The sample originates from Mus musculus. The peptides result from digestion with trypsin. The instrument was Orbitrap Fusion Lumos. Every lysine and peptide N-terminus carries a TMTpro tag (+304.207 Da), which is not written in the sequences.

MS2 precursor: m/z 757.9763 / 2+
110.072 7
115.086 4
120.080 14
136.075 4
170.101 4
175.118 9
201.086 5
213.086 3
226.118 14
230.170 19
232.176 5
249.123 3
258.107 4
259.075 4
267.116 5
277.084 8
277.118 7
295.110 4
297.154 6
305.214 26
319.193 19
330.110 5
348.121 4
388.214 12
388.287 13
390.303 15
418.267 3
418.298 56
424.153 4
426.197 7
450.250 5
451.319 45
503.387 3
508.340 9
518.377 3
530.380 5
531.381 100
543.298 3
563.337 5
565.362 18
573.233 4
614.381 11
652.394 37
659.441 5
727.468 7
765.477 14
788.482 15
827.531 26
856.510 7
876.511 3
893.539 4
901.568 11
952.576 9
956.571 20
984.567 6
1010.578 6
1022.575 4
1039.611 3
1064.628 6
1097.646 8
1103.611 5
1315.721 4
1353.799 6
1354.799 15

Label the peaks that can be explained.
451.319: y1 +K; 614.381: y2 +Y; 727.468: y3 +L; 856.510: y4 +E; 984.567: y5 +Q; 1097.646: y6 +L; 418.298: b1 +L; 531.381: b2 +L; 659.441: b3 +Q; 788.482: b4 +E; 901.568: b5 +L; 1064.628: b6 +Y; 390.303: a1; 503.387: a2; 258.107: int(QE); 136.075: Imm-Y; 305.214: cleaved tag

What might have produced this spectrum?
LLQELYK
Estimated confidence: 0.85
Alternative assignments: LLQEIYK (prob. 0.15)

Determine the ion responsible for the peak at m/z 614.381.
The peak at m/z 614.381 is the ion y2, which here means the last 2 residues (YK), charge 1+.

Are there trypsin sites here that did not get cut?
No missed cleavages.

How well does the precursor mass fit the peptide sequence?
+1.0 ppm, based on a calculated m/z of 757.9755.

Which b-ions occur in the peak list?
b1, b2, b3, b4, b5 and b6.